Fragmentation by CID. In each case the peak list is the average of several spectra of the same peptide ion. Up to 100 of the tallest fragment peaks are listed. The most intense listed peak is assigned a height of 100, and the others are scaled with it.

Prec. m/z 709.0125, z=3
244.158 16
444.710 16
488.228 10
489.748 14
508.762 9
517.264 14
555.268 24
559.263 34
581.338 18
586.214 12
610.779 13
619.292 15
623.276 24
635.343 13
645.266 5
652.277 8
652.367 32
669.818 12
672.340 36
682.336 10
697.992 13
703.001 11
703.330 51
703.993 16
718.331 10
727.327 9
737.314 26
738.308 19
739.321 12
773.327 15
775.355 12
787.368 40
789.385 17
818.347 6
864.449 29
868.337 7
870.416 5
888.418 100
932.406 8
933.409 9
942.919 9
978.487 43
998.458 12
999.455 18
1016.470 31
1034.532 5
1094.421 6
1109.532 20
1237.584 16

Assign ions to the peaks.
y2 at 244.158; y8^2+ at 444.710; y4 at 488.228; b9^2+ at 489.748; b10^2+ at 555.268; y5 at 559.263; b5 at 581.338; int PDNMQ at 586.214; b11-NH3^2+ at 610.779; b11^2+ at 619.292; int PQNAPD at 623.276; b6-NH3 at 635.343; b6 at 652.367; b12^2+ at 669.818; y6 at 672.340; parent-H2O^3+ at 703.001; parent-NH3^3+ at 703.330; b13-H2O^2+ at 718.331; b13^2+ at 727.327; y13^2+ at 737.314; b14-NH3^2+ at 775.355; y7 at 787.368; b8 at 864.449; y8-H2O at 870.416; y8 at 888.418; b17-H2O^2+ at 932.406; y17-H2O^2+ at 933.409; b9 at 978.487; y9-H2O at 998.458; y9-NH3 at 999.455; y9 at 1016.470; b10 at 1109.532; b11 at 1237.584

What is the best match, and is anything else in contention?
KLPQNAPDNMQTDIAEDPK [99%]

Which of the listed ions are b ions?
b5, b6, b8, b9, b10, b11, b12 and b13.

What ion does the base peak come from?
At m/z 888.418: y8, corresponding to the last 8 residues (TDIAEDPK), charge 1+.

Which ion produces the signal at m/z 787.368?
Ion y7 is the peak at m/z 787.368: the last 7 residues (DIAEDPK), charge 1+.

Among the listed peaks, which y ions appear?
y2, y4, y5, y6, y7, y8, y9 and y13.